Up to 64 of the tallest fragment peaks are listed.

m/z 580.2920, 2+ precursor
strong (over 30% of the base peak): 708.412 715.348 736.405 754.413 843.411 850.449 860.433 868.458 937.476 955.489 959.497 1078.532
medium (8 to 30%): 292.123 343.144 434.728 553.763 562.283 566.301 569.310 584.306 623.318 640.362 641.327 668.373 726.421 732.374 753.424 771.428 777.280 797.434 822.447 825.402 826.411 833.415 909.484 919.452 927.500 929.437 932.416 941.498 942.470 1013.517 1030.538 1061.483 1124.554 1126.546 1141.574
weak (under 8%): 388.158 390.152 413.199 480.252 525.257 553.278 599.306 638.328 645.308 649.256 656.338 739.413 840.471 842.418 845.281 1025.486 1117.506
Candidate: EAVQRGLNSW (prob. 99%)
Chemical formula: C50H78N16O16 | Monoisotopic mass: 1158.5782 Da | Explained intensity: 70% | Backbone bonds with an ion: 9 of 9 | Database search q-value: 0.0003 | Protein's organism: Homo sapiens | Precursor neutral mass: 1158.569 Da | Residues the ladder does not order: none
Fragment assignments:
- b8, 868.458
- y7, 860.433
- b8-H2O, 850.449
- b9, 955.489
- b9-H2O, 937.476
- b7, 754.413
- b7-H2O, 736.405
- y8, 959.497
- y7-NH3, 843.411
- y6-NH3, 715.348
- y6, 732.374
- a7, 726.421
- y2, 292.123
- a9, 927.500
- b5-H2O, 566.301
- y8-NH3, 942.470
- b5, 584.306
- b6, 641.327
- b6-H2O, 623.318
- y9, 1030.538
- y9-NH3, 1013.517
- y8-H2O, 941.498
- b8²⁺, 434.728
- y7-H2O, 842.418
- y3-H2O, 388.158
- a8, 840.471
- y8²⁺, 480.252

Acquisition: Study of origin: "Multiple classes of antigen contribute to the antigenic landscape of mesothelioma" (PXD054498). The sample derives from Homo sapiens. Sample details: material: pleural effusion cells; clinical group: epithelioid malignant pleural mesothelioma; extract: HLA class I peptides (W6/32 immunoprecipitation). These are peptides measured without any protease digest. Spectra were acquired on Bruker Daltonics timsTOF series.